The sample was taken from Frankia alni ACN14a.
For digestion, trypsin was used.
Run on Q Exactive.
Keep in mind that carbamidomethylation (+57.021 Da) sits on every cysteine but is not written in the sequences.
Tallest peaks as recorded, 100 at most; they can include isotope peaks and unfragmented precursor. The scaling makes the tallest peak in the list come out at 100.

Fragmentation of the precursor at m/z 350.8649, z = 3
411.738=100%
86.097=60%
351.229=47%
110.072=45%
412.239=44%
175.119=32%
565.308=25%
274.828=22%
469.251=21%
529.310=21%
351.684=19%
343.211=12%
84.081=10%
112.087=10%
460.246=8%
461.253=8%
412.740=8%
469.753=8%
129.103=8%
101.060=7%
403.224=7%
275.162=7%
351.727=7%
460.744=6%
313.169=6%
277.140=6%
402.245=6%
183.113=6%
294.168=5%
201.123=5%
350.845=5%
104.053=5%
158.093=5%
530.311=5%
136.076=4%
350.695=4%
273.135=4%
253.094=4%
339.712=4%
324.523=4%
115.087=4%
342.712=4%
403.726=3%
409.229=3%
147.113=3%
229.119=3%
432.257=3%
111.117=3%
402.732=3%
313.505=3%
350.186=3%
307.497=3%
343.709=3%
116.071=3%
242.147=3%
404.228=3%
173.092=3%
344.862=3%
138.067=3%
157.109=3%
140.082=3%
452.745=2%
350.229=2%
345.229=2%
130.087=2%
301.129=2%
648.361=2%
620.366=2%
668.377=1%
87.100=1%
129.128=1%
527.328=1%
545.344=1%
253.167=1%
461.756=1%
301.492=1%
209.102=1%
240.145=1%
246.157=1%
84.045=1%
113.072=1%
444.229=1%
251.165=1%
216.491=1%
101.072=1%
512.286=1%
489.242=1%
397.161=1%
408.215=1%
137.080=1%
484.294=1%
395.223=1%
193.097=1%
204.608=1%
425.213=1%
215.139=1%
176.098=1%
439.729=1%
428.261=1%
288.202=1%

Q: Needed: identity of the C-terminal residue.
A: Arginine (R).

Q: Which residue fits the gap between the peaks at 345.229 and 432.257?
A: The step is 87.028; serine (S) has residue mass 87.032 and matches it.

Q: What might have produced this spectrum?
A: LDHRPSGLR, confident, 99%

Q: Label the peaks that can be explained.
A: 86.097 [imm(L/I)] | 87.100 [imm(L/I) iso1] | 110.072 [imm(H)] | 112.087 [imm(R-NH3)] | 157.109 [y1-H2O+] | 158.093 [y1-NH3+] | 175.119 [y1+] | 201.123 [a2+] | 229.119 [b2+] | 253.094 [internal DH] | 274.828 [y7+++] | 275.162 [y7+++ iso1] | 288.202 [y2+] | 294.168 [internal HR] | 313.169 [y8+++] | 313.505 [y8+++ iso1] | 343.211 [y6++] | 343.709 [y6++ iso1] | 344.862 [parent-H2O+++] | 345.229 [y3+] | 402.732 [y7-H2O++] | 403.224 [y7-NH3++] | 403.726 [y7-NH3++ iso1] | 404.228 [y7-NH3++ iso2] | 411.738 [y7++] | 412.239 [y7++ iso1] | 412.740 [y7++ iso2] | 432.257 [y4+] | 460.246 [y8-H2O++] | 460.744 [y8-H2O++ iso1] | 469.251 [y8++] | 469.753 [y8++ iso1] | 512.286 [y5-NH3+] | 529.310 [y5+] | 530.311 [y5+ iso1] | 668.377 [y6-NH3+]